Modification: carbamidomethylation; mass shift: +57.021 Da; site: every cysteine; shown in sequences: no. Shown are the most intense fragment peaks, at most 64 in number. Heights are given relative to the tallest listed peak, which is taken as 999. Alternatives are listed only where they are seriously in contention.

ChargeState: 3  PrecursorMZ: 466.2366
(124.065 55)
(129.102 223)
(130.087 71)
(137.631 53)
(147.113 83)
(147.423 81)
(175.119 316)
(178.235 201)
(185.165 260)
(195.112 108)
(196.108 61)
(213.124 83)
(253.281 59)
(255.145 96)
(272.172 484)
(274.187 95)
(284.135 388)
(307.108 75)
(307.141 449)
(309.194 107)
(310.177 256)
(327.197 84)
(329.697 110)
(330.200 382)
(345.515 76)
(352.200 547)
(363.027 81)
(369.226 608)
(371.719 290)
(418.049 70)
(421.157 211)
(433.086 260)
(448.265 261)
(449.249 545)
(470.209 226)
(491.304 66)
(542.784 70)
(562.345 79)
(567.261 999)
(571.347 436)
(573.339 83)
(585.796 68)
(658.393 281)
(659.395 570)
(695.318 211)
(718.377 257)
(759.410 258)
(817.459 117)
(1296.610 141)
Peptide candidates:
#1 KVITEMGAPYCK (99%)
Mass error: -0.8 ppm
Matched intensity: 32%
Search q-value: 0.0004
From protein: alanine transaminase (LOC113498369, A0A7E5W0R8)
Residues: 340-351
Species: Trichoplusia ni
Precursor neutral mass: 1395.688 Da
Order taken from the database: K1-E5
Marked peaks:
y1: 147.113
y2: 307.141
y3: 470.209
y4: 567.261
y4++: 284.135
y6: 695.318
b5: 571.347
b7: 759.410
y1-H2O: 129.102
y1-NH3: 130.087
int(PYC): 421.157

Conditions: Species listed for the study: Spodoptera frugiperda and Trichoplusia ni. Sample conditions: strain: High Five; material: cells; extract: tryptic peptides, high pH reversed-phase prefractionated; method: MaxQuant Andromeda peak list, HCD FTMS. enzyme=trypsin. Multiply charged fragments may be listed at their singly charged m/z, since the data were charge-deconvoluted.